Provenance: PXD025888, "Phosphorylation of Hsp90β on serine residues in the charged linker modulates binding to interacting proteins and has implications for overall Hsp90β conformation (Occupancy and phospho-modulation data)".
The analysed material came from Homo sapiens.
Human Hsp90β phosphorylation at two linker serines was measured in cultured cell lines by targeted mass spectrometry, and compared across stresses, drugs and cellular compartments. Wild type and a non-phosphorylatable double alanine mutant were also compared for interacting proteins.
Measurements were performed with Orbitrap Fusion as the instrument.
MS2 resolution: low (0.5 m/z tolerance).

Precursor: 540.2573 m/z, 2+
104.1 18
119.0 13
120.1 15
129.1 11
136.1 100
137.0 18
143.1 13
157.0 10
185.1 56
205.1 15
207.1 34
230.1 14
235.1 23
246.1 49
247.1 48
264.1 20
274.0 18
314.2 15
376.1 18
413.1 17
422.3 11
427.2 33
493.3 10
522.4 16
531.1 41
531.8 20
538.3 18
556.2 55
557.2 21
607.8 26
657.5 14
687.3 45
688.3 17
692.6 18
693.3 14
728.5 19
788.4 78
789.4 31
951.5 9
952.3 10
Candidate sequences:
  QYTMELER[Label:13C(6)15N(4)] - confident
Molecular formula: C39[13C]6H72N8[15N]4O16S; Share of listed intensity explained: 58%; Cleavages seen: 7 of 7; From protein: UDP-N-acetylglucosamine--peptide N-acetylglucosaminyltransferase 110 kDa subunit (OGT, O15294)
Identified fragments:
136.1 → immonium Y
788.4 → y6
185.1 → y1
556.2 → y4
687.3 → y5
531.1 → precursor-H2O^2+
427.2 → y3
789.4 → y6 iso1
557.2 → y4 iso1
264.1 → a2
538.3 → y4-H2O
274.0 → b2-H2O
376.1 → b3-NH3
104.1 → immonium M
688.3 → y5 iso1
314.2 → y2
951.5 → y7